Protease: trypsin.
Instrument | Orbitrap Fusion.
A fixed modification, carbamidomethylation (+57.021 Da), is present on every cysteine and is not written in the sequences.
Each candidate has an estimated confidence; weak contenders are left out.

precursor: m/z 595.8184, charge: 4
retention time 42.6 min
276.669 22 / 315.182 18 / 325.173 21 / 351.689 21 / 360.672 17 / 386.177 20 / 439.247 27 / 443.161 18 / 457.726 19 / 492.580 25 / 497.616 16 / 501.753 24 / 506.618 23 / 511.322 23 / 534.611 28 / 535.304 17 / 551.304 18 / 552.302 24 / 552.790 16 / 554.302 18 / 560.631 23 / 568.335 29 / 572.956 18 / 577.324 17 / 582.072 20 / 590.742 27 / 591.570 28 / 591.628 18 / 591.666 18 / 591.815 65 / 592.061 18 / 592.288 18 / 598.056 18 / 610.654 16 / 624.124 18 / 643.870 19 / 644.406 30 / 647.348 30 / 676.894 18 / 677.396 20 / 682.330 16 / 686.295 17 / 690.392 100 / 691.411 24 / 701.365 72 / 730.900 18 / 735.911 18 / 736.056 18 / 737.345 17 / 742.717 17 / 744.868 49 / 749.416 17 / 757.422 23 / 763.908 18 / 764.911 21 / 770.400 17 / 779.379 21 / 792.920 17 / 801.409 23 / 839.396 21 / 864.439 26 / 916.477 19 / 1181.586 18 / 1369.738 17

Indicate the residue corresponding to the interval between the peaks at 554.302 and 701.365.
For a gap of 147.063, the match is phenylalanine (F), with residue mass 147.068.

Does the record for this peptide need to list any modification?
No modification to report.

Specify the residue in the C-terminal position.
R, arginine.

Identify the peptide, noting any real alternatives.
#1 GRPQLLNLKDMIHYFIEHR - near certain, 99%

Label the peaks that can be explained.
276.67 b5^2; 439.25 b4; 534.61 y12^3; 535.30 b5-NH3; 554.30 y4; 560.63 b14^3; 568.34 b10^2; 591.57 p-NH3^4; 591.82 p-NH3^4 iso1; 592.06 p-NH3^4 iso2; 647.35 b16^3; 690.39 b12^2; 701.37 y5; 736.06 b18^3; 744.87 y11^2; 801.41 y12^2; 864.44 y6

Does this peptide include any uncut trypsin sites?
The missed-cleavage count is 1, with no cut after K9.

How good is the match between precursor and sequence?
Computed m/z 595.8231, giving -7.9 ppm error.